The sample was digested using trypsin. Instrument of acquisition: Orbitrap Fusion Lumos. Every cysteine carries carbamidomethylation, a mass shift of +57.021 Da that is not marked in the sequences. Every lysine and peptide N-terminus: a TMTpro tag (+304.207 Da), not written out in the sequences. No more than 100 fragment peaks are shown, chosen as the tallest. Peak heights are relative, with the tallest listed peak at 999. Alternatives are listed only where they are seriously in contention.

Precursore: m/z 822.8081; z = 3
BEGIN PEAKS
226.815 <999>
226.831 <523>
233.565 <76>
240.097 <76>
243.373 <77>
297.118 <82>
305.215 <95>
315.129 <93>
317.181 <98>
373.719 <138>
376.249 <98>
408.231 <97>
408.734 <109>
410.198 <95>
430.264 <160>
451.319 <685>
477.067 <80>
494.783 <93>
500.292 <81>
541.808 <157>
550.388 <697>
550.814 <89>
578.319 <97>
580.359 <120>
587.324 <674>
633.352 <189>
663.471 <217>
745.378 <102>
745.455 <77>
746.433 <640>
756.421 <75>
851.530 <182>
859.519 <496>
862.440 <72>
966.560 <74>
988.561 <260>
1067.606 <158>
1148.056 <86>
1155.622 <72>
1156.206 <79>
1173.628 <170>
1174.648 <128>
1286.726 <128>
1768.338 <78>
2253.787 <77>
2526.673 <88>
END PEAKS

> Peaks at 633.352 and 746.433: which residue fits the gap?
With a residue mass of 113.084, leucine or isoleucine (L/I) matches the gap of 113.081.

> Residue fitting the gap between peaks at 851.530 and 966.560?
Taking the difference yields 115.030, in agreement with aspartate (D), residue mass 115.027.

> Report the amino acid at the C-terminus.
K, that is, lysine.

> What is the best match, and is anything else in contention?
1. AEQLIEQGIITDGMIVK (prob. 0.99)

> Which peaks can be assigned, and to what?
EQG-H2O internal at 297.118; intact tag at 305.215; EQG internal at 315.129; b1 at 376.249; y1 at 451.319; y2 at 550.388; b3 at 633.352; y3 at 663.471; b4 at 746.433; y5 at 851.530; b5 at 859.519; y6 at 966.560; b6 at 988.561; y7 at 1067.606; b8-H2O at 1155.622; b9 at 1286.726

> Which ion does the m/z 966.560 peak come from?
Peak m/z 966.560 -> y6: the last 6 residues (DGMIVK), charge 1+.

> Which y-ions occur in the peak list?
y1, y2, y3, y5, y6 and y7.

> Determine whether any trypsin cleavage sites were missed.
No missed cleavages.

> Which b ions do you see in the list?
b1, b3, b4, b5, b6 and b9.